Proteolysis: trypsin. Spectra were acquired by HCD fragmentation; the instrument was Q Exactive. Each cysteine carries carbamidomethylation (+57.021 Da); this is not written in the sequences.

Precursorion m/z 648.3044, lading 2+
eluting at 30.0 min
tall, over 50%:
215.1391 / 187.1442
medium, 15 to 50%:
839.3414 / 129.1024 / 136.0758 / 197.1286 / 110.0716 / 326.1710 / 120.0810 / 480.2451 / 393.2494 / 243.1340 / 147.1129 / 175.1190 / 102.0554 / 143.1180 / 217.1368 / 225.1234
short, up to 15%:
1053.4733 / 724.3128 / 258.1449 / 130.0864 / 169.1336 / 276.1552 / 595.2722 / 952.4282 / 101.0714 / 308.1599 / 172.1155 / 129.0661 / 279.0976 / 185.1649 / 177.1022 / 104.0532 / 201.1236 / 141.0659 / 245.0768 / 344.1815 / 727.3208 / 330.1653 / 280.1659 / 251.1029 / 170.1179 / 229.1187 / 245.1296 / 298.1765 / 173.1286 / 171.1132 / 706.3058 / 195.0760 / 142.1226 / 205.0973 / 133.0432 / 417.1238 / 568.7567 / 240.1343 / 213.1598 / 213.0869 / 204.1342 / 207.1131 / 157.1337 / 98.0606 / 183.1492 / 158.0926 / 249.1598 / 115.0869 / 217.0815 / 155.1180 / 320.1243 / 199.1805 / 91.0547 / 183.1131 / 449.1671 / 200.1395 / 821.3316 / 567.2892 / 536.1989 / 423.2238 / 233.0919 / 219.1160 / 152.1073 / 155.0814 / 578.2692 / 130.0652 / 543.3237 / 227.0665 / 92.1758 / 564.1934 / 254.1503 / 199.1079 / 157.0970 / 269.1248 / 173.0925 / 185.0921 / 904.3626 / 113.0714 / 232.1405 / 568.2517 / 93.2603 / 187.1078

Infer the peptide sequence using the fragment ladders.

The neutral mass is 1294.594 Da for the 2+ precursor at m/z 648.3044.

In the y series, reading runs from the C-terminus and begins at water plus a proton (19.018):
y1 147.1129: +128.0951 = K
y2 276.1552: +129.0423 = E
y3 423.2238: +147.0686 = F
y4 480.2451: +57.0213 = G
y5 595.2722: +115.0271 = D
y6 724.3128: +129.0406 = E
y7 839.3414: +115.0286 = D
y8 952.4282: +113.0868 = L/I
y9 1053.4733: +101.0451 = T
Interval from the last y ion to the full peptide (MH+): 242.13 = possibly E + L/I, or K + N

From a start of one proton (1.007), the b ions read from the N-terminal end:
b2 243.1340: +242.1267 = possibly E + L/I, or K + N
b3 344.1815: +101.0475 = T

What the steps support is [gap 242.1267]TLDEDGFEK; they leave the rest open. Read L as L or I.

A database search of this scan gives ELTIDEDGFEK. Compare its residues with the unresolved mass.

Gap 242.1267 -> EL (242.127)
Calculated mass 1294.593 Da; observed 1294.594 Da.

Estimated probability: 99%
Peak annotations: 102.0554: a1 | 120.0810: imm(F) | 129.1024: y1-H2O | 130.0864: y1-NH3 | 147.1129: y1 | 177.1022: int(GF-CO) | 201.1236: int(ID-CO) | 205.0973: int(GF) | 215.1391: a2 | 217.0815: int(DE-CO) | 225.1234: b2-H2O | 227.0665: int(DE-H2O) | 229.1187: int(ID) | 243.1340: b2 | 245.0768: int(DE) | 258.1449: y2-H2O | 276.1552: y2 | 320.1243: int(DGF) | 326.1710: b3-H2O | 330.1653: int(TID) | 344.1815: b3 | 417.1238: int(DEDG) | 423.2238: y3 | 449.1671: int(EDGF) | 480.2451: y4 | 595.2722: y5 | 706.3058: y6-H2O | 724.3128: y6 | 821.3316: y7-H2O | 839.3414: y7 | 952.4282: y8 | 1053.4733: y9